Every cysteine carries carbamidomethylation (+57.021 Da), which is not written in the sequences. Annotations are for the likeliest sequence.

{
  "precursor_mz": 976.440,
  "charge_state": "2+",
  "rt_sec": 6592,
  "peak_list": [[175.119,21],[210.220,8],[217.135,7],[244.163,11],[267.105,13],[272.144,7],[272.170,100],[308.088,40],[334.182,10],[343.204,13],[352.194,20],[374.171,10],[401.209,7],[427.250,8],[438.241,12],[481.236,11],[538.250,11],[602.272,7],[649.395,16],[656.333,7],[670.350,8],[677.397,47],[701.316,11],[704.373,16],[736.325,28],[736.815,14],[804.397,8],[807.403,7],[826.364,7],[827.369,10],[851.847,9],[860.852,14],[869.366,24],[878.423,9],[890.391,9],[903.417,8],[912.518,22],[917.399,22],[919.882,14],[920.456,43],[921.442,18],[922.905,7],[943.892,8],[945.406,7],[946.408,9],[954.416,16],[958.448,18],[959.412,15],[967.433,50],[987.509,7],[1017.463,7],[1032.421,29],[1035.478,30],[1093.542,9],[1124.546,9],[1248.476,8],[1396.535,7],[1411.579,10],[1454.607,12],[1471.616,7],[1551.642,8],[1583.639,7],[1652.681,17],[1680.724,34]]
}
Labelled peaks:
  175.119 y1
  272.170 y2
  401.209 y3
  704.373 y5
  920.456 y7
  1035.478 y8
  1471.616 y12
  736.325 y12 2+
  869.366 y14 2+
  919.882 y15 2+
  352.194 b3
  481.236 b4
  538.250 b5
  701.316 b6
  917.399 b8
  1032.421 b9
  1248.476 b11
  1551.642 b13
  1680.724 b14
  903.417 y7-NH3
  1017.463 y8-H2O
  1454.607 y12-NH3
  1583.639 y13-NH3
  860.852 y14-NH3 2+
  334.182 b3-H2O
  967.433 parent-H2O 2+
  267.105 HE internal
Likeliest peptide: ITHEGYTDDSEFREPR
P(correct): 0.99
Chemical formula: C83H122N24O31 | Calculated mass: 1950.8708 Da | Intensity explained: 55% | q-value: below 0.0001 | Organism: Danio rerio

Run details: Taxon: Danio rerio. Conditions of this sample: material: whole brain homogenate. The proteins had been digested by trypsin. Instrument = Q Exactive.